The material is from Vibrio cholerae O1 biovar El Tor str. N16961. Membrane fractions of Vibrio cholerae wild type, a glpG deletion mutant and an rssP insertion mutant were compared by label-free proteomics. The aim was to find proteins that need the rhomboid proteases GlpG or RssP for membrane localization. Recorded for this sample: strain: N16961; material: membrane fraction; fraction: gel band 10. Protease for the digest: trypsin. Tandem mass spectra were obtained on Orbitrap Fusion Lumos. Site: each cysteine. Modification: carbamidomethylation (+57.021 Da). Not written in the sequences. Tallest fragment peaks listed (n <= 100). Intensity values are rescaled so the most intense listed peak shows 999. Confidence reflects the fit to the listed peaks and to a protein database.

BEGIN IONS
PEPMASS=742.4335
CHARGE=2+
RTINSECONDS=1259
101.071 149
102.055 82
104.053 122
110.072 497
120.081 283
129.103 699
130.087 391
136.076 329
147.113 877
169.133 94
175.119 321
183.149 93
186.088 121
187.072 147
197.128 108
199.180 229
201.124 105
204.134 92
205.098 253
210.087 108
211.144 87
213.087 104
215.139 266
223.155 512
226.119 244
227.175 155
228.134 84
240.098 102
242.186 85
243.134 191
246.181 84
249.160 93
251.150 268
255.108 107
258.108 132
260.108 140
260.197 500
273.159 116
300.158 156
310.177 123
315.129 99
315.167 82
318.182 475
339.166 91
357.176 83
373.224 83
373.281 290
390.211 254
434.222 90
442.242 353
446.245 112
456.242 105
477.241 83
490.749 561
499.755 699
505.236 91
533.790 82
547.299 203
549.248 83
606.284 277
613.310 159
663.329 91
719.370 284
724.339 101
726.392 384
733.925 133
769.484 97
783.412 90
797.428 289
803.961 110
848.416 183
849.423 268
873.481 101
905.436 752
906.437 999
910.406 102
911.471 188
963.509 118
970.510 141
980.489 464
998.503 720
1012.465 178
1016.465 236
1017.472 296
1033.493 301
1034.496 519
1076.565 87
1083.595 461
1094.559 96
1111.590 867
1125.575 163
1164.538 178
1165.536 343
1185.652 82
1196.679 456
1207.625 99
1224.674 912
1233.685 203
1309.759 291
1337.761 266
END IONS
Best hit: RGIDNGIANSILIK - almost certain, 99%
Chemical formula: C64H114N20O20 | Monoisotopic mass: 1482.8518 Da | Error: +0.4 ppm | Bonds covered: 9 of 13 | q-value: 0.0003 | Observed mass: 1482.852 Da
Assigned peaks: 147.113 [y1 +K]; 260.197 [y2 +I]; 373.281 [y3 +L]; 442.242 [b4]; 613.310 [b6 +NG]; 726.392 [b7 +I]; 797.428 [b8 +A]; 911.471 [b9 +N]; 456.242 [b9²⁺]; 998.503 [b10 +S]; 499.755 [b10²⁺]; 1111.590 [b11 +I]; 1224.674 [b12 +L]; 1337.761 [b13 +I]; 129.103 [y1-H2O]; 130.087 [y1-NH3]; 242.186 [y2-H2O]; 1309.759 [y13-H2O]; 390.211 [b8-H2O²⁺]; 980.489 [b10-H2O]; 490.749 [b10-H2O²⁺]; 1094.559 [b11-NH3]; 970.510 [a10]; 1083.595 [a11]; 1196.679 [a12]; 733.925 [precursor-NH3²⁺]; 315.167 [internal-NSI]
Further peaks fit a co-eluting peptide: FGLMQGEITDNTR, charge 2, m/z 741.35; its peaks: 175.119 [y1]; 205.098 [b2]; 318.182 [b3]; 505.236 [y4]; 606.284 [y5]; 719.370 [y6]; 848.416 [y7]; 905.436 [y8]; 1033.493 [y9]; 1164.538 [y10]